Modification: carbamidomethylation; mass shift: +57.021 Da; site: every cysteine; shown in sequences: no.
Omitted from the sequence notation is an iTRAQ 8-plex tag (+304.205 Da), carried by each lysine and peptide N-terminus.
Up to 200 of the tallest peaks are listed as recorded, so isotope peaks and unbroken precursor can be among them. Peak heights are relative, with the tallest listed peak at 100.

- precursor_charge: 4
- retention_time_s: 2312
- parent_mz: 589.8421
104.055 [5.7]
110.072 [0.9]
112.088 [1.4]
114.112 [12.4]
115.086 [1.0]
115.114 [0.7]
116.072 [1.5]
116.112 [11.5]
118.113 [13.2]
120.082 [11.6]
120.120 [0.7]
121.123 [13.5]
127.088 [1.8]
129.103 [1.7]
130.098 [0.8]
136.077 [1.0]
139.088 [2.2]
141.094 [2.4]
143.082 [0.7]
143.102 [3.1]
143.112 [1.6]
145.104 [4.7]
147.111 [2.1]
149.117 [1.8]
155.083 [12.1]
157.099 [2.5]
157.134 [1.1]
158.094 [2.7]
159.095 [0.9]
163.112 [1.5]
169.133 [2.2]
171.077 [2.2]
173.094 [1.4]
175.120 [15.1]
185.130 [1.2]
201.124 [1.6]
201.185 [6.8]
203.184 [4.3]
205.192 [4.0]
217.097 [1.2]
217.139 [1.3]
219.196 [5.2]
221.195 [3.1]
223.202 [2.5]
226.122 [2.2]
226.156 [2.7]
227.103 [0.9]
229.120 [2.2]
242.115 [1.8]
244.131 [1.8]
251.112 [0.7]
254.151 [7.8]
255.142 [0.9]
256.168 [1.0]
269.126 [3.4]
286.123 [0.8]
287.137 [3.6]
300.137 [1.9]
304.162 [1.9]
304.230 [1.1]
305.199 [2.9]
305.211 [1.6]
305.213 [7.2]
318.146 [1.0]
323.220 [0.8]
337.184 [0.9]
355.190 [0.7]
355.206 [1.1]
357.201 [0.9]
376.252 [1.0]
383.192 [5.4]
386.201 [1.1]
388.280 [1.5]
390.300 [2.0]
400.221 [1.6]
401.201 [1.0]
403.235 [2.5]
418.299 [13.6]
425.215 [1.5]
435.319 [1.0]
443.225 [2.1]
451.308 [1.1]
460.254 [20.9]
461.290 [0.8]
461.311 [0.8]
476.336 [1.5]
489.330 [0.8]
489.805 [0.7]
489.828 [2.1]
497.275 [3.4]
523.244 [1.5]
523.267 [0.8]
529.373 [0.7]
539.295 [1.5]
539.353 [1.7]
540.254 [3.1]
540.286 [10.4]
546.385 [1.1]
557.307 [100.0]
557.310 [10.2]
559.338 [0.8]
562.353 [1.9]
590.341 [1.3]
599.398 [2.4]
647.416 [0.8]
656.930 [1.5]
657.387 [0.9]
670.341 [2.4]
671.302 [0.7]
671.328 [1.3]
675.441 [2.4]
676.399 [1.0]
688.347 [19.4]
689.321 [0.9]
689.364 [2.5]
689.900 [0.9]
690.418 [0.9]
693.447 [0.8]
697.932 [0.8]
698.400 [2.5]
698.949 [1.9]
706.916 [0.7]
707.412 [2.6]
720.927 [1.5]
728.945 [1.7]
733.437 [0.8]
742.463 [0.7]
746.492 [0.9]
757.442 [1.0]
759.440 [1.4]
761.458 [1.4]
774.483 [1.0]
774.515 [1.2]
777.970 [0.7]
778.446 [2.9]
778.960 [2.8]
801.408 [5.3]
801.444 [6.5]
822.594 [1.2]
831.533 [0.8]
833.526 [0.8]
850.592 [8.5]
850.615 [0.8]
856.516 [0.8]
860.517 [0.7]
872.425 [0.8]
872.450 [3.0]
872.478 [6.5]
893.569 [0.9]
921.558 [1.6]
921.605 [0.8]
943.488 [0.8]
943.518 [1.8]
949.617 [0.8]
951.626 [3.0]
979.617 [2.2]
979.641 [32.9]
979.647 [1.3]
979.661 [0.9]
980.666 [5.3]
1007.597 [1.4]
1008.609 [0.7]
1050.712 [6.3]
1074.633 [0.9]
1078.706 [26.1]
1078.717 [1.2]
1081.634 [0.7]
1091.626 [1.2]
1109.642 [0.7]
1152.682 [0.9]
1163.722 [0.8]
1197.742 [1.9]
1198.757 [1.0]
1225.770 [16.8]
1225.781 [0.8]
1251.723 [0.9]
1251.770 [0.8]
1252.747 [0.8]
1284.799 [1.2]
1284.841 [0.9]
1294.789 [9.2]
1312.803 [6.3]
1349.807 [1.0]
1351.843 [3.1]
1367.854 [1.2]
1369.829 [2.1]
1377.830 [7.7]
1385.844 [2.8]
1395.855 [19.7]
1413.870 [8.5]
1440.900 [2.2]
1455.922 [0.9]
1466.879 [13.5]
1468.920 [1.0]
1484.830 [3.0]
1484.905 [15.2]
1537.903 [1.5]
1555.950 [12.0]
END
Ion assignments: 175.12 y(1) +R, 304.16 y(2) +E, 403.24 y(3) +V, 460.25 y(4) +G, 557.31 y(5) +P, 688.35 y(6) +M, 801.44 y(7) +L, 872.48 y(8) +A, 943.52 y(9) +A, 689.36 y(13)^2, 418.30 b(1) +L, 850.59 b(2) +K, 979.64 b(3) +E, 1078.71 b(4) +V, 1225.77 b(5) +F, 1312.80 b(6) +S, 1413.87 b(7) +T, 1484.91 b(8) +A, 1555.95 b(9) +A, 1091.63 b(15)^2, 158.09 y(1)-17, 287.14 y(2)-17, 386.20 y(3)-17, 443.23 y(4)-17, 539.30 y(5)-18, 540.29 y(5)-17, 670.34 y(6)-18, 671.33 y(6)-17, 1294.79 b(6)-18, 1395.86 b(7)-18, 1466.88 b(8)-18, 1537.90 b(9)-18, 390.30 a(1), 822.59 a(2), 951.63 a(3), 115.09 int(AA-28), 127.09 int(PG-28), 129.10 int(GV-28), 143.08 int(AA), 155.08 int(PG), 157.10 int(GV), 157.13 int(AL-28), 173.09 int(TA), 185.13 int(AL), 201.12 int(EV-28), 226.12 int(TAA-18), 229.12 int(EV), 244.13 int(TAA), 254.15 int(PGV), 256.17 int(AAL), 286.12 int(MPG), 383.19 int(PGVE), 562.35 int(KE), 104.06 imm(M), 112.09 imm(R-17), 305.21 tag ion, 114.11 tag reporter, 115.11 tag reporter, 116.11 tag reporter, 118.11 tag reporter, 120.12 tag reporter, 121.12 tag reporter
Top hit: LKEVFSTAALMPGVER
Chance of being right: 0.99
Modifications: only the fixed ones | Theoretical neutral mass: 2355.3446 Da | Intensity explained: 67% | From protein: Pseudouridine 5'-phosphatase (PUDP, A0ABI7VXN7) | Observed mass: 2355.339 Da

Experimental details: The material is from Felis catus. Recorded for this sample: time: 7 days post-infection. The sample was digested using trypsin. The instrument in this experiment was TripleTOF 5600.